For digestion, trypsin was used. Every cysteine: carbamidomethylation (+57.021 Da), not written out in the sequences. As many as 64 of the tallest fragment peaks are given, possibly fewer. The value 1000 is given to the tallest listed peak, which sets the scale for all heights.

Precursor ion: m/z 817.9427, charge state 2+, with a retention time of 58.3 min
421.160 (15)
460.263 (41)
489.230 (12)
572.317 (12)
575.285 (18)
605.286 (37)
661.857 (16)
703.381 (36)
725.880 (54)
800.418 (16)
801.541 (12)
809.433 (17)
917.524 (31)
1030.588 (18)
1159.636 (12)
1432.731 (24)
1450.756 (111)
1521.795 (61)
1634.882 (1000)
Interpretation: LAQYELTLKDWVR - 0.99
Molecular formula: C76H119N19O21; Calculated mass: 1633.8828 Da; Intensity explained: 96%; Backbone bonds with an ion: 9 of 12; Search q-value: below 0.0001; Precursor neutral mass: 1633.871 Da; Residues whose order the peaks leave open: T7-L8, W11-R13
Peaks accounted for:
- 460.263: y3+
- 575.285: y4+
- 605.286: b5+
- 661.857: y10++
- 703.381: y5+
- 725.880: y11++
- 809.433: precursor-NH3++
- 917.524: y7+
- 1030.588: y8+
- 1159.636: y9+
- 1432.731: y11-H2O+
- 1450.756: y11+
- 1521.795: y12+
- 1634.882: precursor+